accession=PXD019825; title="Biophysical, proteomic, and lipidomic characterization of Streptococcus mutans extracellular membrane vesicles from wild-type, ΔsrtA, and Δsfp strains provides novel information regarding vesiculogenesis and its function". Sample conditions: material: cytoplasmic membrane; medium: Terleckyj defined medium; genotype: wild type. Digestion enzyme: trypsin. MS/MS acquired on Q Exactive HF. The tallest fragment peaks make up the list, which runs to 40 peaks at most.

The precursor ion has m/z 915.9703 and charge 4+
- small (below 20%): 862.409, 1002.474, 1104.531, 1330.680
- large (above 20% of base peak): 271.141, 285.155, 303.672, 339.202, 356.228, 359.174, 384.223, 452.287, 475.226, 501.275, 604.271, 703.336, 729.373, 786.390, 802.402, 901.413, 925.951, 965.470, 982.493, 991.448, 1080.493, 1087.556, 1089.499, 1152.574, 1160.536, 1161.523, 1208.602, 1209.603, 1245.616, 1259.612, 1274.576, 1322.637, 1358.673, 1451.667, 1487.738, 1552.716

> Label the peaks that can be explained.
b3+ = 285.155, y6+ = 703.336, y19++ = 1087.556, a4+ = 356.228, y9+ = 1080.493, y8+ = 965.470, b4+ = 384.223, y5+ = 604.271, y13+ = 1552.716, y7+ = 802.402, y17++ = 982.493, y4+ = 475.226, y16++ = 925.951, y10+ M+1 = 1209.603, internal GNV = 271.141, b13+ = 1487.738, y10+ = 1208.602, y11+ = 1322.637, y12+ = 1451.667, b11+ = 1245.616

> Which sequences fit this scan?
{"LGNVLFGDWKDIEPLLANLTENKDYVVEQDGR": 0.99}

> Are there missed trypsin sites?
The enzyme failed to cut after K10 and K23, giving a count of 2.